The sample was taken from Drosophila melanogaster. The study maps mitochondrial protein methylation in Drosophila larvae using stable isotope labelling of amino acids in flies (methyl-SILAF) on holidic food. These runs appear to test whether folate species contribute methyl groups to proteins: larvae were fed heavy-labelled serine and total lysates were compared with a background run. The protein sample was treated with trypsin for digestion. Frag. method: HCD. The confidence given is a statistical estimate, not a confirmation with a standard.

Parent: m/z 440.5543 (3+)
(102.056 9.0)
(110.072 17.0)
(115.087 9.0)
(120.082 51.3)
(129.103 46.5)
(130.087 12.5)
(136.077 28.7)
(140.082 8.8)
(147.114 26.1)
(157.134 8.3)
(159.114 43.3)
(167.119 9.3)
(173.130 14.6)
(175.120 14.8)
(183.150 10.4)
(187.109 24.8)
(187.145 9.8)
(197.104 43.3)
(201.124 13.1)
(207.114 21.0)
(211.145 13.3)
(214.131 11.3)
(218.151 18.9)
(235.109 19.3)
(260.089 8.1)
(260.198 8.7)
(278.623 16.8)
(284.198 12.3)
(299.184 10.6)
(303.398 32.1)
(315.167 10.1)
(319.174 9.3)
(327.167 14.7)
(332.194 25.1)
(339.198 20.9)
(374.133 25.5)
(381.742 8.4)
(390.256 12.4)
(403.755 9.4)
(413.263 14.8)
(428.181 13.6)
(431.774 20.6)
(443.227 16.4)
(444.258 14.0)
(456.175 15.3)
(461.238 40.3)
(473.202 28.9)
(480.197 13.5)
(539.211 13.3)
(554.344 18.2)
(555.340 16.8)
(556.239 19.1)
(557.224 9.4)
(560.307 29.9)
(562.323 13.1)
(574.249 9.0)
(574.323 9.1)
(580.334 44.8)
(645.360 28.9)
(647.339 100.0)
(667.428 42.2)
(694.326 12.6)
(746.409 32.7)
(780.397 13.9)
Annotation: 147.114 [y(1) +K]; 218.151 [y(2) +A]; 332.194 [y(3) +N]; 461.238 [y(4) +E]; 560.307 [y(5) +V]; 647.339 [y(6) +S]; 746.409 [y(7) +V]; 260.089 [b(3) +SGD]; 374.133 [b(4) +N]; 473.202 [b(5) +V]; 574.249 [b(6) +T]; 129.103 [y(1)-H2O]; 130.087 [y(1)-NH3]; 201.124 [y(2)-NH3]; 315.167 [y(3)-NH3]; 443.227 [y(4)-H2O]; 456.175 [b(5)-NH3]; 556.239 [b(6)-H2O]; 557.224 [b(6)-NH3]; 102.056 [immonium E]
Best hit: SGDNVTVSVENAK, 0.99
Modified residues: none
Molecular formula: C53H90N16O23
Explained intensity: 38%
Cleavages seen: 10 of 12
Taxon: Drosophila melanogaster
Measured neutral mass: 1318.641 Da
Stretches of unproven order: S1-D3